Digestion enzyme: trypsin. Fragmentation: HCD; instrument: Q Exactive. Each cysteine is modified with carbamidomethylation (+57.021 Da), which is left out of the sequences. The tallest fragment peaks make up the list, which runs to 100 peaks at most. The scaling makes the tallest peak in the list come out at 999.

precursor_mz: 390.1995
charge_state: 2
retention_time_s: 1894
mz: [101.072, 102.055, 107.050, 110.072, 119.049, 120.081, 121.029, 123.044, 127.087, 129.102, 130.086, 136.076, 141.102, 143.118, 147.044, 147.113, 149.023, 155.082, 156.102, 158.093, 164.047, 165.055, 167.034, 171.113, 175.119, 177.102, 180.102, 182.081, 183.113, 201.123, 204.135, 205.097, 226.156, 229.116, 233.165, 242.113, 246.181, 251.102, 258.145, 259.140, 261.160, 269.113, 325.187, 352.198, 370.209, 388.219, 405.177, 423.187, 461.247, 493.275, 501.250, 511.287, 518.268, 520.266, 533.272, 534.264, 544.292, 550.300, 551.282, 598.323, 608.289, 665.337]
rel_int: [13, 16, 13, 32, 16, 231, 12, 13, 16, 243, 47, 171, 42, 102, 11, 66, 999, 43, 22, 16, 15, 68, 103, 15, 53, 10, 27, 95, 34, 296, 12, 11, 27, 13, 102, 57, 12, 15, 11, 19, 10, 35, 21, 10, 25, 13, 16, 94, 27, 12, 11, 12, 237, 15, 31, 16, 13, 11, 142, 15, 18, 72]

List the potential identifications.
- DLKPGSY, 90%

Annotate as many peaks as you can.
136.08 is imm. Y | 182.08 is y1 | 201.12 is a2 | 229.12 is b2 | 242.11 is internal PGS | 251.10 is y2-18 | 269.11 is y2 | 370.21 is internal KPGS | 405.18 is y4-18 | 423.19 is y4 | 493.28 is b5-18 | 511.29 is b5 | 533.27 is y5-18 | 551.28 is y5 | 598.32 is b6